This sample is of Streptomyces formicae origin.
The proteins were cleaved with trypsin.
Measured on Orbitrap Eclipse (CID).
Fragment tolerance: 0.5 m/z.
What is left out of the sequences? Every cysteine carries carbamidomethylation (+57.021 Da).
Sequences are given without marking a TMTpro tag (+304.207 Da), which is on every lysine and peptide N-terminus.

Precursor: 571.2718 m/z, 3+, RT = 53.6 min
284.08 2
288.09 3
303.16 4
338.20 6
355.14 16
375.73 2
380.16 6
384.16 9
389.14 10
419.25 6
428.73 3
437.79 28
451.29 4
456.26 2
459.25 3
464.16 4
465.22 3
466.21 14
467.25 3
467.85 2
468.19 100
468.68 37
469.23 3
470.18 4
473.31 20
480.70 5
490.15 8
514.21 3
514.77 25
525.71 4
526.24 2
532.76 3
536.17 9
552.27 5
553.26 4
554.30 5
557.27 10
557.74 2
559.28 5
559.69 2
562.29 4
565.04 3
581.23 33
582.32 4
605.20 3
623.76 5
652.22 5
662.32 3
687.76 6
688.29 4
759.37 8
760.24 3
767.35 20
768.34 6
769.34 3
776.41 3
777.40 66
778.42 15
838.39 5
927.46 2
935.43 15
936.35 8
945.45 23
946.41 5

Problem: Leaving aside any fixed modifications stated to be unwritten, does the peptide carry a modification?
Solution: None.

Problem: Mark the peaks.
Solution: 338.20 (y2), 384.16 (y6++), 389.14 (b5++), 419.25 (b1), 437.79 (b6++), 466.21 (y4), 467.25 (y4 13C), 468.19 (y8++), 473.31 (b7++ or b2-NH3), 525.71 (y9++), 554.30 (y10++), 557.27 (b8-H2O++), 581.23 (y5), 582.32 (y5 13C), 662.32 (b4), 759.37 (b5-H2O), 760.24 (b5-H2O 13C), 767.35 (y6), 768.34 (y6 13C), 777.40 (b5), 778.42 (b5 13C), 838.39 (y7), 927.46 (b7-H2O), 935.43 (y8), 936.35 (y8 13C), 945.45 (b7), 946.41 (b7 13C)

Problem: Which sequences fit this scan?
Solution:
#1 NADGDPAWDGAYR, 99%

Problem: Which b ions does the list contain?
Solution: b1, b4, b5, b6 and b7.

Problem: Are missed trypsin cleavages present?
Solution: None were missed.